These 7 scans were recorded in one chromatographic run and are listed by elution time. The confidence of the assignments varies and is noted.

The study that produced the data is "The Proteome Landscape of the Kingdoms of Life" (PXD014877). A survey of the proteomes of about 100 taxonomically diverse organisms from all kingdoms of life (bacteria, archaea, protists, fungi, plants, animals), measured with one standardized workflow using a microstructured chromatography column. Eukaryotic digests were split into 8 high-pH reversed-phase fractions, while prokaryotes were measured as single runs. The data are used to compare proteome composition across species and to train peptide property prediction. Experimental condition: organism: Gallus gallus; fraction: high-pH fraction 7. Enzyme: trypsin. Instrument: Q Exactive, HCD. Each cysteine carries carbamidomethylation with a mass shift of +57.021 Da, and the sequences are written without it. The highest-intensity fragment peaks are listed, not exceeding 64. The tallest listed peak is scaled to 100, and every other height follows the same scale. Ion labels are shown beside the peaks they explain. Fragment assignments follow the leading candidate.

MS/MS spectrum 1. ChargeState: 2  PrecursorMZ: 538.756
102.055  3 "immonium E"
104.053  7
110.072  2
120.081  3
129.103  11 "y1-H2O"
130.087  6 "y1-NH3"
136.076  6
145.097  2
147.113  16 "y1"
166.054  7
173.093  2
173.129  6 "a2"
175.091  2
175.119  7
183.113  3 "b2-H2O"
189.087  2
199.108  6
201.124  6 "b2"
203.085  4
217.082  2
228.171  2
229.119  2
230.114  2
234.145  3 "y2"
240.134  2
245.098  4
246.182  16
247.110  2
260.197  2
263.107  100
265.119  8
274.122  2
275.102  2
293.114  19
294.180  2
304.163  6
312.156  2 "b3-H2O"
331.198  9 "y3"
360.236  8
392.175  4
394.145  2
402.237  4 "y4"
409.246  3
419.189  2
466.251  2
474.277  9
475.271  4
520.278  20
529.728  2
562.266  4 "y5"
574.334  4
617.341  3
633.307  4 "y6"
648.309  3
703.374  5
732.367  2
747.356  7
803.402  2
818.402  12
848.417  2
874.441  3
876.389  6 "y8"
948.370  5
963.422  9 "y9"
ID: LSENACAPSK
Estimated probability: 99%
Theoretical neutral mass: 1075.4968 Da | Bond coverage: 8 of 9

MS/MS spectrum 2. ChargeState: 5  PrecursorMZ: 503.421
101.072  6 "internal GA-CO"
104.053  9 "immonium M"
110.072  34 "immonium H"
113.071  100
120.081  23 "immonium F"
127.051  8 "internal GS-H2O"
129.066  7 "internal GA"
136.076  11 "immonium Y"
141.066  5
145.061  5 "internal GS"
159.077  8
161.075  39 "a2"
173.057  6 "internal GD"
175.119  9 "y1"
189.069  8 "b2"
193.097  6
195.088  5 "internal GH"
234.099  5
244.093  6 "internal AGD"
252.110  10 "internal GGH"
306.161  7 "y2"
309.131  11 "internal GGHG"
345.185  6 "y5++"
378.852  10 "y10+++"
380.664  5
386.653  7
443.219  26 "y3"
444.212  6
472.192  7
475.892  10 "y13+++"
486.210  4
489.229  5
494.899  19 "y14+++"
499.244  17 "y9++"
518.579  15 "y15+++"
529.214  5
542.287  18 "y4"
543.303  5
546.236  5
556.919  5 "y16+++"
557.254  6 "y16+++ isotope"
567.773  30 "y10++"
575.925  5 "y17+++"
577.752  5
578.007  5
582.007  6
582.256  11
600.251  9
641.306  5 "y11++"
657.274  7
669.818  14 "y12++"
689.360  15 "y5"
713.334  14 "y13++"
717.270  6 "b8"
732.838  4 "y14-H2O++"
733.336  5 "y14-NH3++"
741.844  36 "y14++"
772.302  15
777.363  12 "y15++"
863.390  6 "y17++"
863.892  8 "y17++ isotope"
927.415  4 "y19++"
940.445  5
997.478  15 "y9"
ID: GMGGHGYGAGDAGSGFHGGGHFVHMR
Estimated probability: 99%
Theoretical neutral mass: 2512.0662 Da | Bond coverage: 17 of 25

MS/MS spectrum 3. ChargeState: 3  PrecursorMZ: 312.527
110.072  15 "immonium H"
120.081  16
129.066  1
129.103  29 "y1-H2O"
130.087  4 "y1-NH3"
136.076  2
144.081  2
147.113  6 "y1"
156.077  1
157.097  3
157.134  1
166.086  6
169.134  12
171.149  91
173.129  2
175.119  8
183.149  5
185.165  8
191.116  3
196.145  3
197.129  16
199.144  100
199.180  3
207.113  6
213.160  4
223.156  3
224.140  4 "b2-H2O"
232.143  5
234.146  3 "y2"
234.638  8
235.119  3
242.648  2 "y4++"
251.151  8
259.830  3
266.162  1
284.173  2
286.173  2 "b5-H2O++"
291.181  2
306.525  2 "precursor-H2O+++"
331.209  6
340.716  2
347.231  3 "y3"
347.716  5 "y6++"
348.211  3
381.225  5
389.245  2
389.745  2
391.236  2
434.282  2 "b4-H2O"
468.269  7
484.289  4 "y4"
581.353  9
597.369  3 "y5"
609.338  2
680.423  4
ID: QLPLHLSK
Estimated probability: 85%
Other candidates: something unlisted (confidence 15%)
Theoretical neutral mass: 934.5600 Da | Bond coverage: 6 of 7
Likely also present: GVPVLHVGR (3+), giving 157.097 b2, 175.119 y1, 232.143 y2, 331.209 y3, 468.269 y4, 581.353 y5, 680.423 y6

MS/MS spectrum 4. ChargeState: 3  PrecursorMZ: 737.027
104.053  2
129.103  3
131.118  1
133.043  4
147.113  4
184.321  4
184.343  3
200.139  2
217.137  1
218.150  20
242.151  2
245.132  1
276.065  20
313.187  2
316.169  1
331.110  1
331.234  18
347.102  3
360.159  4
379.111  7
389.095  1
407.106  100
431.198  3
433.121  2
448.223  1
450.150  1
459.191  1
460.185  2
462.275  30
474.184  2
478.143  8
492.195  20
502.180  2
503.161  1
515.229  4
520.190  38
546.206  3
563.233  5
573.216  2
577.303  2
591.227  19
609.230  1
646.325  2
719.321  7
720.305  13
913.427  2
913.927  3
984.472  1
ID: unknown

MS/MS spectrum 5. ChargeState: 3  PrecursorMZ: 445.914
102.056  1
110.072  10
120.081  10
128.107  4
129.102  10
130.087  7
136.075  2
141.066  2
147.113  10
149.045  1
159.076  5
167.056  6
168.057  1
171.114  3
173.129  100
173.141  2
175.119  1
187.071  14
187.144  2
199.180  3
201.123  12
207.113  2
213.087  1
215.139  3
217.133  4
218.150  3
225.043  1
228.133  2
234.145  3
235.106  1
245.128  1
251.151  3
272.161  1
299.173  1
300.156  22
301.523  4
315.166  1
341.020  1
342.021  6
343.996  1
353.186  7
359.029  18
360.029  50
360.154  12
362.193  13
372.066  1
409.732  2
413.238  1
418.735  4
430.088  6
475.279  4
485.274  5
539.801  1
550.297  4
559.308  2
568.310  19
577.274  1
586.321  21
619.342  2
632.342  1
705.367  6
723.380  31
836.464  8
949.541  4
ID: no confident match

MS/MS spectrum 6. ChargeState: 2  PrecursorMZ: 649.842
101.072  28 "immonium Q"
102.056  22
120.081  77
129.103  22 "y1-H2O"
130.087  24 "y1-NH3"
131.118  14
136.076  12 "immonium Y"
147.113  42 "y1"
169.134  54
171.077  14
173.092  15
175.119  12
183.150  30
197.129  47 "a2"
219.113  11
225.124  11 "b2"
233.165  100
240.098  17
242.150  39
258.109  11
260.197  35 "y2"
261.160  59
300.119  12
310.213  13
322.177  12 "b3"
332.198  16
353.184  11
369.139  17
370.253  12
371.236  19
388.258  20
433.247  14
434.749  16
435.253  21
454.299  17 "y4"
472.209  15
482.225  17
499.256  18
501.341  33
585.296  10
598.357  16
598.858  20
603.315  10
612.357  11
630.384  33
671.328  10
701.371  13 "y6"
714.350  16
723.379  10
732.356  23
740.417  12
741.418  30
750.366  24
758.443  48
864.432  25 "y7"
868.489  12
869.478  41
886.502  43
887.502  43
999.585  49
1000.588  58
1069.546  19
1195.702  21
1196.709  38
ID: (-17.03)-QLPIYCSPPLK
Estimated probability: 85%
Other candidates: something unlisted (confidence 15%)
Theoretical neutral mass: 1297.6740 Da | Bond coverage: 7 of 10
Likely also present: IFATSTEPVLQQELQLK (3+), giving 261.160 b2, 332.198 b3, 388.258 y3, 433.247 b4, 501.341 y4, 630.384 y5, 750.366 b7, 758.443 y6, 886.502 y7, 999.585 y8, 1195.702 y10

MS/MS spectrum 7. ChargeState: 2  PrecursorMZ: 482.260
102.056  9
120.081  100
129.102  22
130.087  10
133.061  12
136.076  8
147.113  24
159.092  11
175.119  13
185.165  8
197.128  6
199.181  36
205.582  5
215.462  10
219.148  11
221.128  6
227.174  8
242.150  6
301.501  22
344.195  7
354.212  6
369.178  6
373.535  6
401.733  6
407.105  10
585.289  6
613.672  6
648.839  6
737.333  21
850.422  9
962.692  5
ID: no confident match